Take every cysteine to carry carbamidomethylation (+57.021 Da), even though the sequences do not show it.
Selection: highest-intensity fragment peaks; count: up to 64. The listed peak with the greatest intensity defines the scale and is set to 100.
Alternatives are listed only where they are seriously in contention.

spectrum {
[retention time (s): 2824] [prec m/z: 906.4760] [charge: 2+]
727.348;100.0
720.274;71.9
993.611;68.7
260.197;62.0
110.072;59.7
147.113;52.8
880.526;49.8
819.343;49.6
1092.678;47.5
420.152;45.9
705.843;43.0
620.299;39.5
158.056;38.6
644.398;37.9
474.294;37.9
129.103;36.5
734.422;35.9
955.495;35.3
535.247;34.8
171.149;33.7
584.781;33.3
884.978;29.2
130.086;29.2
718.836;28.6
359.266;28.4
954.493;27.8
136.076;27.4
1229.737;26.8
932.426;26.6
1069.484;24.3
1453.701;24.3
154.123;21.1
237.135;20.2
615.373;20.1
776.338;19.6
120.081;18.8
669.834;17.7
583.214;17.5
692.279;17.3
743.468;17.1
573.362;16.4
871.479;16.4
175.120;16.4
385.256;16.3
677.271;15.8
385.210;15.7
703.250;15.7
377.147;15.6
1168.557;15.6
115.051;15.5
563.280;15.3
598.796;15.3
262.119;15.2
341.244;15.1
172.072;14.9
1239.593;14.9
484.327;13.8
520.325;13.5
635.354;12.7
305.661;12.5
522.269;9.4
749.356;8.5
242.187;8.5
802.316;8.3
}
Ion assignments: 727.348 b12++; 720.274 b5+; 993.611 y9+; 260.197 y2+; 110.072 Imm-H; 147.113 y1+; 880.526 y8+; 819.343 b6+; 1092.678 y10+; 420.152 b3+; 620.299 b10++; 158.056 b1+; 644.398 y6+; 474.294 y4+; 129.103 y1-H2O+; 535.247 b8++; 584.781 b9++; 130.086 y1-NH3+; 718.836 b12-NH3++; 359.266 y3+; 136.076 Imm-Y; 1229.737 y11+; 932.426 b7+; 1069.484 b8+; 1453.701 b12+; 237.135 int. HV; 615.373 y11++; 120.081 Imm-F; 669.834 b11++; 583.214 b4+; 692.279 a5+; 743.468 y7+; 573.362 y5+; 385.210 int. VAVD; 703.250 b5-NH3+; 1168.557 b9+; 1239.593 b10+; 242.187 y2-H2O+; 802.316 b6-NH3+
Putative IDs: {"[Carbamyl]-NFDYHVLHVAVDVIK": 0.65, "anything else": 0.35}

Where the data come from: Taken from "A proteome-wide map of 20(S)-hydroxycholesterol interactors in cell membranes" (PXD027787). The specimen is from Mus musculus. Recorded for this sample: strain: NIH3T3; material: cell lysate; extract: biotinylated 20(S)-hydroxycholesterol probe pulldown. Protease for the digest: trypsin. The fragmentation method was HCD.